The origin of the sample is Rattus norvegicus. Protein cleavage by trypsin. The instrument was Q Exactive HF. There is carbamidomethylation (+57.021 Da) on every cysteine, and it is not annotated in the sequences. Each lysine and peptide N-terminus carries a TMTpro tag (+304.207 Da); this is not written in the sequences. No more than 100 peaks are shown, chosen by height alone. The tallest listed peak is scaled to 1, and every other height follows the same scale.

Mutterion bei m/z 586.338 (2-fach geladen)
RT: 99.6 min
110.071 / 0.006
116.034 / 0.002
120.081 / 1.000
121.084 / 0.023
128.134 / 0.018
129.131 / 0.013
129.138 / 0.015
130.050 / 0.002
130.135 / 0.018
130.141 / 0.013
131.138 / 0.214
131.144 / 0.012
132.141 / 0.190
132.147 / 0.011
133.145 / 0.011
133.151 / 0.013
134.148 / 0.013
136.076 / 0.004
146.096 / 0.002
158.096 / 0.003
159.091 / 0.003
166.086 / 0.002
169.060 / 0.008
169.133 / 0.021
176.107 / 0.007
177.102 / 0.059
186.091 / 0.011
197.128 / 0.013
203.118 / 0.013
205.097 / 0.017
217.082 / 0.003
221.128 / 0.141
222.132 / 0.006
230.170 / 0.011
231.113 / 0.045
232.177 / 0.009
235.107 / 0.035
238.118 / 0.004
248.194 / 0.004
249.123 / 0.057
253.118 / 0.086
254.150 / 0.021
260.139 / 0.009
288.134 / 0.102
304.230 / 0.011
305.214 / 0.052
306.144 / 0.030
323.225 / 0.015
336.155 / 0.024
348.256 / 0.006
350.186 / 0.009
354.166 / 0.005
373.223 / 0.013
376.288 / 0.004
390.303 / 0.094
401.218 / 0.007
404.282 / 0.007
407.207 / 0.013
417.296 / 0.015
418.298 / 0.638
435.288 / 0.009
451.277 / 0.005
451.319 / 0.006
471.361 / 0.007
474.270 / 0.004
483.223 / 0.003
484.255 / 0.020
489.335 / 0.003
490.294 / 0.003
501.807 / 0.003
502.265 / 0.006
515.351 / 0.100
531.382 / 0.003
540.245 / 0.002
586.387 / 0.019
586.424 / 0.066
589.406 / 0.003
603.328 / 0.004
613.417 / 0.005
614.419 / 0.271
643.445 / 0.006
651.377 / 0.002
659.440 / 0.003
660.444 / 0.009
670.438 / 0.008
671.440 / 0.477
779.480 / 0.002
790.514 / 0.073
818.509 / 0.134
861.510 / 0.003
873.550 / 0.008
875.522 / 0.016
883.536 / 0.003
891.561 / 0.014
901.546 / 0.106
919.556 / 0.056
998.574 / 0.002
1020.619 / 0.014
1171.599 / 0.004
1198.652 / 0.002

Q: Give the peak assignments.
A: 120.08 is immonium F, 418.30 is b1, 671.44 is b4, 614.42 is b3, 131.14 is reporter ion, 132.14 is reporter ion, 221.13 is int(FT-CO), 818.51 is b5, 901.55 is b6-H2O, 288.13 is int(GFT-H2O), 515.35 is b2, 390.30 is a1, 253.12 is y2, 790.51 is a5, 177.10 is int(GF-CO), 249.12 is int(FT), 919.56 is b6, 305.21 is intact tag, 231.11 is int(FT-H2O), 235.11 is y2-H2O, 306.14 is int(GFT), 336.16 is y3-H2O, 121.08 is immonium F 13C, 254.15 is int(PVG), 169.13 is int(PV-CO), 128.13 is reporter ion, 130.14 is reporter ion, 205.10 is int(GF), 129.14 is reporter ion, 891.56 is a6, 130.14 is reporter ion, 129.13 is reporter ion, 134.15 is reporter ion, 197.13 is int(PV), 133.15 is reporter ion, 131.14 is reporter ion, 133.15 is reporter ion, 132.15 is reporter ion, 401.22 is int(PVGF), 222.13 is int(FT-CO) 13C, 502.27 is int(PVGFT), 643.45 is a4, 354.17 is y3, 483.22 is y4-H2O, 540.25 is y5-H2O

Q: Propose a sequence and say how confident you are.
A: LPVGFTFS
ID confidence: almost certain

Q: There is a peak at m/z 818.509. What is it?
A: The annotation at m/z 818.509 is b5, which stands for the first 5 residues (LPVGF), charge 1+.

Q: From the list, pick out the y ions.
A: y2 and y3.